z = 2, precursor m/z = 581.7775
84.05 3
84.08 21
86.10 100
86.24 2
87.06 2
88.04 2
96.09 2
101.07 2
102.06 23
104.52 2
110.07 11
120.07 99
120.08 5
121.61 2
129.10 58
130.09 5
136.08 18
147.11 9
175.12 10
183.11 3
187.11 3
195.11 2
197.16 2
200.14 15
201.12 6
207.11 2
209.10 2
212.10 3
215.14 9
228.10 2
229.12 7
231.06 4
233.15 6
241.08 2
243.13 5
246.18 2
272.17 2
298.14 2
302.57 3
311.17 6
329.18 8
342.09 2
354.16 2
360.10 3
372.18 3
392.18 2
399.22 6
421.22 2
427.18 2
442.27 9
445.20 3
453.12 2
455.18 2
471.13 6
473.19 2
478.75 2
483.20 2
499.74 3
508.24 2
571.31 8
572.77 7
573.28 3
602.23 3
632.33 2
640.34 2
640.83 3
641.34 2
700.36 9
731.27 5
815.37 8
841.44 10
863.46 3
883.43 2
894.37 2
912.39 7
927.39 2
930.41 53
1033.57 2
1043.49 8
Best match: AKELEEDDLT (98%)
Formula: C48H79N11O22; Theoretical neutral mass: 1161.5401 Da; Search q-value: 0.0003; Observed mass: 1161.540 Da; Residues the ladder does not order: A1-K2
Annotated peaks: 84.05 (imm E-H2O) | 84.08 (imm K-NH3) | 86.10 (imm L/I) | 88.04 (imm D) | 102.06 (y1-H2O) | 120.07 (y1) | 183.11 (b2-NH3) | 200.14 (b2) | 201.12 (int. DL-CO) | 215.14 (y2-H2O) | 229.12 (int. DL) | 231.06 (int. DD) | 233.15 (y2) | 243.13 (int. EL) | 311.17 (b3-H2O) | 329.18 (b3) | 342.09 (int. EDD-H2O) | 354.16 (int. ELE-H2O) | 360.10 (int. EDD) | 372.18 (int. ELE) | 442.27 (b4) | 445.20 (y4-H2O) | 473.19 (int. EDDL) | 571.31 (b5) | 572.77 (precursor-H2O^2) | 700.36 (b6) | 815.37 (b7) | 912.39 (b8-H2O) | 930.41 (b8) | 1043.49 (b9)

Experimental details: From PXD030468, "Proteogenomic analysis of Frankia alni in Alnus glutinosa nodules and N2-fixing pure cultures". Conditions of this sample: organism: Frankia alni; strain: ACN14a. Proteins were cut into peptides with trypsin. The instrument was Q Exactive HF.